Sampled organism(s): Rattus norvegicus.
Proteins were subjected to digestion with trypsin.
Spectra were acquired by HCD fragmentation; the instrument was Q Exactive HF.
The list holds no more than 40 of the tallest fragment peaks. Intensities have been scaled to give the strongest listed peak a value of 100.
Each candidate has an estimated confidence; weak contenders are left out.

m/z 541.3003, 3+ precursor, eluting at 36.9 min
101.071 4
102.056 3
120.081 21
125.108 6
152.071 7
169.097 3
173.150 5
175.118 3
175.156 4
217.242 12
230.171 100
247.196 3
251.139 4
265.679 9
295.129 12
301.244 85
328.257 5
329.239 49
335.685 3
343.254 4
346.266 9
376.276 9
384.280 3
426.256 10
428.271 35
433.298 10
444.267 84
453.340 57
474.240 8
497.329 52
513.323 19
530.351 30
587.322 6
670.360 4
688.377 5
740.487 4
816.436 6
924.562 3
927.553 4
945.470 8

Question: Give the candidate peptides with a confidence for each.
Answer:
1. [TMT6plex]-EDITQEFPGK[TMT6plex] (prob. 99%)

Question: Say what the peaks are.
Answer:
ion	m/z
Q immonium	101.07
E immonium	102.06
F immonium	120.08
intact tag	230.17
y3^2	265.68
y1	376.28
y2	433.30
b2	474.24
y3-NH3	513.32
y3	530.35
b3	587.32
b4-H2O	670.36
b4	688.38
b5	816.44
b6	945.47

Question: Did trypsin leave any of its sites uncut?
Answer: No, none.

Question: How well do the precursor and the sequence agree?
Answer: The computed m/z is 541.2994; the error is therefore +1.6 ppm.

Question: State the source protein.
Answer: Eukaryotic translation initiation factor 4 gamma 2 (Eif4g2, A0ABZ3NNC4), residues 870 to 879; number of other genes with the same peptide: 3.

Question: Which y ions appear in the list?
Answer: y1, y2 and y3.